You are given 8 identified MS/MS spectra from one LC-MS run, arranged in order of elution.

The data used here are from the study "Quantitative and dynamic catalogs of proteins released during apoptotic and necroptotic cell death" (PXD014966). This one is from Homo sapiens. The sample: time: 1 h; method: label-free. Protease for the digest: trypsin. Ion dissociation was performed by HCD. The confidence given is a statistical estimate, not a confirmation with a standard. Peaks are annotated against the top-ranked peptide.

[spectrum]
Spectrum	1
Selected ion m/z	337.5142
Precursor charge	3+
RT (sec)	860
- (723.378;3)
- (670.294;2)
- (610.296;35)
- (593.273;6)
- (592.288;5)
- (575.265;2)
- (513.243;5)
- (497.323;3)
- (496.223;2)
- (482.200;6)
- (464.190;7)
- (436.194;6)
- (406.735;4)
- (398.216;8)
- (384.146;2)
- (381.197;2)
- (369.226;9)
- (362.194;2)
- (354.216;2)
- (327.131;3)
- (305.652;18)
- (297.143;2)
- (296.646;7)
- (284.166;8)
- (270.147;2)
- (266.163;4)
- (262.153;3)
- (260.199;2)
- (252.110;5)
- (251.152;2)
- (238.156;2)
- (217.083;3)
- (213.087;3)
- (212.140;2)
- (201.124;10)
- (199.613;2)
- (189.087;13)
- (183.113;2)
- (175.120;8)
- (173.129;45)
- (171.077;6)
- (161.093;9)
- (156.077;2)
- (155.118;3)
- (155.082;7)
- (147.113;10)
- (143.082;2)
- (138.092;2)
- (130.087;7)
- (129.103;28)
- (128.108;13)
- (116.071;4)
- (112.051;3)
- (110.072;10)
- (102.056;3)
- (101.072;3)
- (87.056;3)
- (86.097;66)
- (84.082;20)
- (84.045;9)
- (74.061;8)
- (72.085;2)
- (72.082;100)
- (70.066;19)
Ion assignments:
- 147.113: y_1 +K
- 74.061: y_1^2
- 398.216: y_3 +NH
- 199.613: y_3^2
- 513.243: y_4 +D
- 610.296: y_5 +P
- 305.652: y_5^2
- 723.378: y_6 +L
- 362.194: y_6^2
- 201.124: b_2 +VT
- 129.103: y_1-H2O
- 130.087: y_1-NH3
- 266.163: y_2-H2O
- 592.288: y_5-H2O
- 593.273: y_5-NH3
- 296.646: y_5-H2O^2
- 183.113: b_2-H2O
- 270.147: b_3-H2O
- 173.129: a_2
- 161.093: internal TS-CO
- 171.077: internal TS-H2O
- 189.087: internal TS
- 213.087: internal PD
- 252.110: internal NH
- 327.131: internal PDN
- 464.190: internal PDNH
- 70.066: imm(P)
- 72.082: imm(V)
- 84.082: imm(K-NH3)
- 86.097: imm(L/I)
- 87.056: imm(N)
- 110.072: imm(H)
Peptide: VTSLPDNHK
Conf.: confident, 99%
Elemental formula: C43H71N13O15; Intensity explained: 79%; Measured neutral mass: 1009.521 Da

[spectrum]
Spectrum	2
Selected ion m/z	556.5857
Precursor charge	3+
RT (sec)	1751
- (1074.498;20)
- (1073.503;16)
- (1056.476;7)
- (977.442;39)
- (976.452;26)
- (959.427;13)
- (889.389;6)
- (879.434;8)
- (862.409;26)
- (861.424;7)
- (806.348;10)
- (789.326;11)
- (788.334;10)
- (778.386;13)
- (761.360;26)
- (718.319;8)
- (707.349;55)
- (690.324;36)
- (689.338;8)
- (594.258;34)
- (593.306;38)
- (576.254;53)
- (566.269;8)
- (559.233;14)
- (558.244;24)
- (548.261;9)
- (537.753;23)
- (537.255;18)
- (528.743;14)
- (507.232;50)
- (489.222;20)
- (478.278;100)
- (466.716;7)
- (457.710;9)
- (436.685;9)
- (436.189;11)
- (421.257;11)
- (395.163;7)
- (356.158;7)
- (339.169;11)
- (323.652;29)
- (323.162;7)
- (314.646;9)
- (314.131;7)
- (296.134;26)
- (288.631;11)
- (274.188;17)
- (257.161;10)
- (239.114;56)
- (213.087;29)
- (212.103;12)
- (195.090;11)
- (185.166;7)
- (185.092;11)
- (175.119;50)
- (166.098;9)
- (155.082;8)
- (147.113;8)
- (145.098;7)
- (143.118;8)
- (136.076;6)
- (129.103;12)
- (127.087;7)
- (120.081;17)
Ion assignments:
- 175.119: y_1 +R
- 507.232: y_4 +M(+15.99)GQ
- 594.258: y_5 +S
- 889.389: b_7
- 1074.498: b_9 +AN
- 537.753: b_9^2
- 489.222: y_4-H2O
- 576.254: y_5-H2O
- 288.631: y_5-H2O^2
- 436.685: b_7-NH3^2
- 1056.476: b_9-H2O
- 528.743: b_9-H2O^2
- 136.076: imm(Y)
Peptide: M(+15.99)SPTRYHANSM(+15.99)GQR
Conf.: fairly confident, 85%
Next best: none of these (doubtful, 15%)
Elemental formula: C66H106N24O23S2; Intensity explained: 25%; Measured neutral mass: 1666.735 Da

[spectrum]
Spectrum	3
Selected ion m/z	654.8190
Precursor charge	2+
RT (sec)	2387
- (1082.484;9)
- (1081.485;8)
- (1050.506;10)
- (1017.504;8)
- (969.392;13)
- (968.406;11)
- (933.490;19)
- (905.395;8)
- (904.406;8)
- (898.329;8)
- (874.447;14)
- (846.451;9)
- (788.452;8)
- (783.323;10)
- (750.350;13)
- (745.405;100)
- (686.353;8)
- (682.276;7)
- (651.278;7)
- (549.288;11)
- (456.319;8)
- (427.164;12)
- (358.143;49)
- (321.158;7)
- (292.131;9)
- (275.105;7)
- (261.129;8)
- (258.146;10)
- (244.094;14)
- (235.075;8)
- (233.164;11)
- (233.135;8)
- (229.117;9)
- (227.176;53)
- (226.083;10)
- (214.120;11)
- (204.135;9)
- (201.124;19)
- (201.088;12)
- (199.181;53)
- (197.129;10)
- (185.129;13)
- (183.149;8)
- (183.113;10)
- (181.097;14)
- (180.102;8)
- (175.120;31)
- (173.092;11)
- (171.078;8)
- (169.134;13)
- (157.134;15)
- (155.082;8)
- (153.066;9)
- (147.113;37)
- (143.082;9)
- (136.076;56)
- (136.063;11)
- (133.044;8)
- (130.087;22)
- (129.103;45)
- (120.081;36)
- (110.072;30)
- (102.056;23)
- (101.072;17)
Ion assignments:
- 175.120: y_1 +R
- 549.288: y_4 +TC(+57.02)L
- 745.405: y_6 +PV
- 846.451: y_7 +T
- 933.490: y_8 +S
- 229.117: b_2 +EV
- 358.143: b_3-H2O
- 102.056: a_1
- 201.124: a_2
- 133.044: imm(C(cam))
Peptide: EVM(+15.99)STPVTC(+57.02)LR
Conf.: confident, 99%
Elemental formula: C53H93N15O19S2; Intensity explained: 26%; Measured neutral mass: 1307.623 Da

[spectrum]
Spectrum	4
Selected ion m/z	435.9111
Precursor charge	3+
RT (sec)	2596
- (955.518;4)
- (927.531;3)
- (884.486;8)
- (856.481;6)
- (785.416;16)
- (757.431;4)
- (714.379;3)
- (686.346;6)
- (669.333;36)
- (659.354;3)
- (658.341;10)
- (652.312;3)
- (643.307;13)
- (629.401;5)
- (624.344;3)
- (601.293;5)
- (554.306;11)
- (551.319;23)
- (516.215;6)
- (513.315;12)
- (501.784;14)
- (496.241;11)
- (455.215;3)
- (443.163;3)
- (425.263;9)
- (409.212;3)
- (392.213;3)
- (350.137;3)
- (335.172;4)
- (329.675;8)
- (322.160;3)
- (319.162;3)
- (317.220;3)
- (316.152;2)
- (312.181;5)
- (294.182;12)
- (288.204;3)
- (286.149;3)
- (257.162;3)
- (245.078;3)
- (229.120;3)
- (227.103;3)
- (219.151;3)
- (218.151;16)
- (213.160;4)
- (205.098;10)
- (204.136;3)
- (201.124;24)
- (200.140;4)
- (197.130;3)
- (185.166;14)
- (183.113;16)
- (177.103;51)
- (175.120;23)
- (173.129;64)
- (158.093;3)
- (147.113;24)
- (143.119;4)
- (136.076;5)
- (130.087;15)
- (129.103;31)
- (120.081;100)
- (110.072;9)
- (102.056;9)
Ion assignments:
- 147.113: y_1 +K
- 218.151: y_2 +A
- 317.220: y_3 +V
- 501.784: y_9^2
- 551.319: y_10^2 +V
- 205.098: b_2 +GF
- 129.103: y_1-H2O
- 130.087: y_1-NH3
- 200.140: y_2-H2O
- 201.124: y_2-NH3
- 884.486: y_8-NH3
- 177.103: a_2
- 229.120: internal DL
- 245.078: internal ED
- 102.056: imm(E)
- 120.081: imm(F)
Peptide: GFVTREDLAVAK
Conf.: fairly confident, 90%
Elemental formula: C58H96N16O18; Intensity explained: 47%; Measured neutral mass: 1304.711 Da

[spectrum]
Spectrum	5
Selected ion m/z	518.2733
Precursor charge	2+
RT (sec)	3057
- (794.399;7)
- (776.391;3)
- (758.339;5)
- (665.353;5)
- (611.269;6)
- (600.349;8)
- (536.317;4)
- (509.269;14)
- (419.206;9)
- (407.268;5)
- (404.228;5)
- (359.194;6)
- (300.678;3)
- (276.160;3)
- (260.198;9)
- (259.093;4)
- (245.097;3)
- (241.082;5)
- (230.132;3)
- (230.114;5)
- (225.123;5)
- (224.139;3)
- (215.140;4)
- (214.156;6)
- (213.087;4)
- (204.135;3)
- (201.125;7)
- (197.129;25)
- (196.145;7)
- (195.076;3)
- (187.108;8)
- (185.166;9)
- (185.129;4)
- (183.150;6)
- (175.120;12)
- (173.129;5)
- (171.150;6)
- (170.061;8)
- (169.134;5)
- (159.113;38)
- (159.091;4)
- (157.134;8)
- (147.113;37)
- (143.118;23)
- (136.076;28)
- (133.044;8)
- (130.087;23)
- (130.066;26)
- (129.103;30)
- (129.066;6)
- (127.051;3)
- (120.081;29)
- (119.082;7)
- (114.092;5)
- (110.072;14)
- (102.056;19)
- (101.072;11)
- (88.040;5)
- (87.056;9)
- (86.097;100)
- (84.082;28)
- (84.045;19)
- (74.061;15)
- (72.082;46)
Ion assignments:
- 147.113: y_1 +K
- 260.198: y_2 +L
- 407.268: y_3 +F
- 536.317: y_4 +E
- 665.353: y_5 +E
- 794.399: y_6 +E
- 129.103: y_1-H2O
- 130.087: y_1-NH3
- 776.391: y_6-H2O
- 224.139: b_2-H2O
- 225.123: b_2-NH3
- 611.269: b_5-H2O
- 758.339: b_6-H2O
- 101.072: a_1
- 214.156: a_2
- 509.269: p-H2O^2
- 84.045: imm(E-H2O)
- 84.082: imm(K-NH3)
- 86.097: imm(L/I)
- 102.056: imm(E)
- 120.081: imm(F)
Peptide: QLEEEFLK
Conf.: confident, 99%
Elemental formula: C47H74N10O16; Intensity explained: 47%; Measured neutral mass: 1034.532 Da

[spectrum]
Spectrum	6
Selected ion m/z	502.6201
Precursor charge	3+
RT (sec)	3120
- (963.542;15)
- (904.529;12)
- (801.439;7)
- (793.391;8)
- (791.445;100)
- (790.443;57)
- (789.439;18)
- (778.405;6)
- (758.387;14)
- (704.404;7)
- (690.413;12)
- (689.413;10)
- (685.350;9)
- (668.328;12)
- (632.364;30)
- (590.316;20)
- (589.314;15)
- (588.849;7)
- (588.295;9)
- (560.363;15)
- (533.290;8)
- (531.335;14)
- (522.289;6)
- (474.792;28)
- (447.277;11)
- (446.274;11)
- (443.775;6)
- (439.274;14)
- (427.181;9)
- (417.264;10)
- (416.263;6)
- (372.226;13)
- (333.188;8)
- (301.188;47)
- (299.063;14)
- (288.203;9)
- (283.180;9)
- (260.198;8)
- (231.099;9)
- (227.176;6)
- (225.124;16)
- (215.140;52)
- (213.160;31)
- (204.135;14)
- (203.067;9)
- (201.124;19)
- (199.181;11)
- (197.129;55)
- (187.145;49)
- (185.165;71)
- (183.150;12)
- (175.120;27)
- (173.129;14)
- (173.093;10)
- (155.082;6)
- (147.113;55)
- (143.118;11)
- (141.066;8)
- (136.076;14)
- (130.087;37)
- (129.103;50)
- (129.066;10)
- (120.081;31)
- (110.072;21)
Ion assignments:
- 147.113: y_1 +K
- 204.135: y_2 +G
- 301.188: y_3 +P
- 372.226: y_4 +A
- 439.274: y_8^2
- 474.792: y_9^2 +A
- 531.335: y_10^2 +I
- 588.849: y_11^2 +D
- 632.364: y_12^2 +S
- 129.103: y_1-H2O
- 130.087: y_1-NH3
- 283.180: y_3-H2O
- 225.124: b_2-H2O
- 427.181: b_4-H2O
- 215.140: a_2
- 110.072: imm(H)
Peptide: ELSDIAHRIVAPGK
Conf.: confident, 99%
Elemental formula: C66H112N20O20; Intensity explained: 33%; Measured neutral mass: 1504.838 Da

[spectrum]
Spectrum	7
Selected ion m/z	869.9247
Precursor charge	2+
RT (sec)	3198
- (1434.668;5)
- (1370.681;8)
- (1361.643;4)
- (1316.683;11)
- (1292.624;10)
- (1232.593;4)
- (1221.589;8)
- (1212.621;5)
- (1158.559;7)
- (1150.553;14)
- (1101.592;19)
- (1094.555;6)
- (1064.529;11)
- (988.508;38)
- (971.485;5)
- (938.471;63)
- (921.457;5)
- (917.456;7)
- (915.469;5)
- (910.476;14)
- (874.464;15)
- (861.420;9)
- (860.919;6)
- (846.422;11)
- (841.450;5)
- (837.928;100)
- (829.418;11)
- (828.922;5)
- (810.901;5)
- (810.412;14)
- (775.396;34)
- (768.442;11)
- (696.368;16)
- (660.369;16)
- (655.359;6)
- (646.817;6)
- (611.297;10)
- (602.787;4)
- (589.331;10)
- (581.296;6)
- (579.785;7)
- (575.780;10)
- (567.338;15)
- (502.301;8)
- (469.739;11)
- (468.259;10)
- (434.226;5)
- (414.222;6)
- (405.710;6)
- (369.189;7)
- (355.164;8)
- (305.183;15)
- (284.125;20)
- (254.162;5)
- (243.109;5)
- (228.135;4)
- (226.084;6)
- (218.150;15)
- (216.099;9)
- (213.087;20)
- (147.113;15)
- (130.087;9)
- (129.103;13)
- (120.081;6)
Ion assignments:
- 147.113: y_1 +K
- 218.150: y_2 +A
- 305.183: y_3 +S
- 434.226: y_4 +E
- 581.296: y_5 +F
- 655.359: b_6
- 768.442: b_7 +L
- 915.469: b_8 +M(+15.99)
- 1158.559: b_10 +NE
- 579.785: b_10^2
- 1434.668: b_12 +FE
- 129.103: y_1-H2O
- 130.087: y_1-NH3
- 1094.555: b_10-CH4SO
- 1370.681: b_12-CH4SO
- 837.928: p-CH4SO^2
- 860.919: p-H2O^2
- 861.420: p-NH3^2
- 120.081: imm(F)
Peptide: RGEAQLLM(+15.99)NEFESAK
Conf.: confident, 99%
Elemental formula: C73H119N21O26S; Intensity explained: 32%; Measured neutral mass: 1737.835 Da
Probable second peptide in the scan: RPDVVENQPDAASQLNVDASGNLAK (3+, m/z 870.10): b_2 254.162, b_3 369.189, b_4 468.259, y_5 502.301, y_6 589.331, y_7 660.369, b_6 696.368, y_8 775.396, b_7 810.412, y_9 874.464, b_8 938.471, y_10 988.508, y_11 1101.592, b_10 1150.553, b_11 1221.589, b_12 1292.624, y_13 1316.683

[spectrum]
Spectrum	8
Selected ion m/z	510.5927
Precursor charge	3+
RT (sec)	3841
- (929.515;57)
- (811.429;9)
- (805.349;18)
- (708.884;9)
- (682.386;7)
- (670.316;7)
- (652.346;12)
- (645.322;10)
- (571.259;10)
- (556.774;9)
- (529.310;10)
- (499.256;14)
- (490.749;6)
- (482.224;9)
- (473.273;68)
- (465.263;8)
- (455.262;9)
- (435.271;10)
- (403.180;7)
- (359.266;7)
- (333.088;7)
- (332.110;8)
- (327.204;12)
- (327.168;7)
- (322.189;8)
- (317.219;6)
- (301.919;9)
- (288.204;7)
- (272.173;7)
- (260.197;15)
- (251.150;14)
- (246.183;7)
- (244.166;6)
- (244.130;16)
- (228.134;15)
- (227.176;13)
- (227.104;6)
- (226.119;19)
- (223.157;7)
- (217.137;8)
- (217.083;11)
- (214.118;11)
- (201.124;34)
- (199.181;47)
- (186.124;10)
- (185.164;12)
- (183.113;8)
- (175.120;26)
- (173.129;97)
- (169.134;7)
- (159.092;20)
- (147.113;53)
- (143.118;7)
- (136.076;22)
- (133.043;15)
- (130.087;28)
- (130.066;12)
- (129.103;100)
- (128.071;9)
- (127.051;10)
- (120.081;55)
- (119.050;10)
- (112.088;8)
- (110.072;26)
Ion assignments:
- 147.113: y_1 +K
- 473.273: y_5
- 645.322: y_7 +GD
- 805.349: y_8 +C(+57.02)
- 403.180: y_8^2
- 499.256: b_5
- 129.103: y_1-H2O
- 130.087: y_1-NH3
- 201.124: y_2-NH3
- 455.262: y_5-H2O
- 228.134: y_5-H2O^2
- 482.224: b_5-NH3
- 327.168: internal PGTA
- 327.204: internal INV
- 333.088: internal C(+57.02)GD
- 133.043: imm(C(cam))
Peptide: GDINVLLC(+57.02)GDPGTAK
Conf.: fairly confident, 90%
Elemental formula: C64H108N18O23S; Intensity explained: 36%; Measured neutral mass: 1528.756 Da